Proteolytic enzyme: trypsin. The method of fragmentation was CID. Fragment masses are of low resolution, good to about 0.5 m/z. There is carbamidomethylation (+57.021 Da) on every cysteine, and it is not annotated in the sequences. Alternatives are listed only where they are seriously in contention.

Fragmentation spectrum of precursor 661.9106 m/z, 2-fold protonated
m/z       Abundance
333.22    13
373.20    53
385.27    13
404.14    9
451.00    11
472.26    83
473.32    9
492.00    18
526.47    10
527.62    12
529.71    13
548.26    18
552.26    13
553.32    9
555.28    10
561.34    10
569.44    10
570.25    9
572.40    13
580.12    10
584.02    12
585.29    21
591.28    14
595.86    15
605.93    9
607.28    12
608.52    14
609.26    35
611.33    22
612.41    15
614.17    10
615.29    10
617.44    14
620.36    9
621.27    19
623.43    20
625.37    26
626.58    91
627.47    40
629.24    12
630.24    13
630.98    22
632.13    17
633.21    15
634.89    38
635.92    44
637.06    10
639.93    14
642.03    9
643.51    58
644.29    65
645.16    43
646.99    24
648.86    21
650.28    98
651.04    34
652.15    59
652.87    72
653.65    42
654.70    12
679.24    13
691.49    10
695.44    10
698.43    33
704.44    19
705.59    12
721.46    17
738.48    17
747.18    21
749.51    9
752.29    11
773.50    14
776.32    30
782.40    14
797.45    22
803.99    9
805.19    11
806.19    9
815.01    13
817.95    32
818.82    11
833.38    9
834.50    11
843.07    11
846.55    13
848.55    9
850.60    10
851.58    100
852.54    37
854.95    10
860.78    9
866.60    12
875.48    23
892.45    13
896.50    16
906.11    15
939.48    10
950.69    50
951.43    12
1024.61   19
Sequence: NAIQVVILVPTR - 99%
Modifications: none | Precursor error: -1.2 ppm | Bond coverage: 7 of 11 | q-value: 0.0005 | Order not fixed by the main ion series: N1-I3, P10-R12
Matched peaks: [(373.20, "y3 +PTR"), (472.26, "y4 +V"), (585.29, "y5 +L"), (698.43, "y6 +I"), (797.45, "y7 +V"), (896.50, "y8 +V"), (1024.61, "y9 +Q"), (625.37, "b6"), (738.48, "b7 +I"), (851.58, "b8 +L"), (950.69, "b9 +V"), (721.46, "b7-NH3"), (834.50, "b8-NH3"), (652.87, "parent-H2O++"), (473.32, "y4 isotope"), (852.54, "b8 isotope")]